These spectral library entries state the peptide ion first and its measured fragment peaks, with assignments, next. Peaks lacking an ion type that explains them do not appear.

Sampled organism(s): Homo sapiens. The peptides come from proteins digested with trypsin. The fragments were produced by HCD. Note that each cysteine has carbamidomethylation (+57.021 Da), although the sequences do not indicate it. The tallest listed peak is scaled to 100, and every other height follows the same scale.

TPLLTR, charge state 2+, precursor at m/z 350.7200
112.09	1	immonium R-NH3
158.09	2	y1-NH3
171.11	20	a2
175.12	19	y1
181.10	1	b2-H2O
183.15	34	internal-PL-CO
199.11	9	b2
211.15	12	internal-PL
259.14	8	y2-NH3
276.17	18	y2
294.18	2	b3-H2O
300.20	43	y5²⁺
312.20	3	b3
324.23	2	internal-PLL
341.72	1	prec-H2O²⁺
371.25	2	y3-H2O
372.23	4	y3-NH3
389.25	82	y3
485.31	4	y4-NH3
502.34	100	y4
599.39	24	y5
Certainty: probable, 90%